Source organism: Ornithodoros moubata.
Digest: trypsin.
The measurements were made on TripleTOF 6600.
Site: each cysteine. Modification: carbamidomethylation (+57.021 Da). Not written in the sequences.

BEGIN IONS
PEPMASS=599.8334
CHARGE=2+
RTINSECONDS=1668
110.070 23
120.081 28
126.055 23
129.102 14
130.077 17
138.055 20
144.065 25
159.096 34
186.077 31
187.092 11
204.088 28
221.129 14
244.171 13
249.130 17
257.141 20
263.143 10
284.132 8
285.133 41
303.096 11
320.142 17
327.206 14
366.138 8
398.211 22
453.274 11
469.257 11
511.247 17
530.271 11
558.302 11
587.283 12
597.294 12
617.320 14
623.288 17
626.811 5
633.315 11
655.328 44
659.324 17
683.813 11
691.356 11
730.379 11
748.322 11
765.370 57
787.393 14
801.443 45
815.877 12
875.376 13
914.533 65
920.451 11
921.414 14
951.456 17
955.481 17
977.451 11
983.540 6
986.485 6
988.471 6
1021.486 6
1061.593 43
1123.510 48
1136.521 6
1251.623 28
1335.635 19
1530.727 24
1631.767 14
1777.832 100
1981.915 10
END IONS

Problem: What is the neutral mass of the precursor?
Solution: 1197.652 Da, calculated as (m/z − 1.00728) × 2.

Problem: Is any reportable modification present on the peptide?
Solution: None.

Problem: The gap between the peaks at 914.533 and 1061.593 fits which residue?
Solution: The interval measures 147.060 and matches phenylalanine (F), residue mass 147.068.

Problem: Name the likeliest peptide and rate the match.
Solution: HFIALSTNAPK (99%)

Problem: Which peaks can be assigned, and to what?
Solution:
110.070: immonium H
120.081: immonium F
129.102: y(1)-H2O
257.141: a(2)
285.133: b(2)
398.211: b(3)
469.257: b(4)
617.320: y(6)
801.443: y(8)
914.533: y(9)
955.481: b(9)
1061.593: y(10)

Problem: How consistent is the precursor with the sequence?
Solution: A theoretical m/z of 599.8326 puts the error at +1.4 ppm.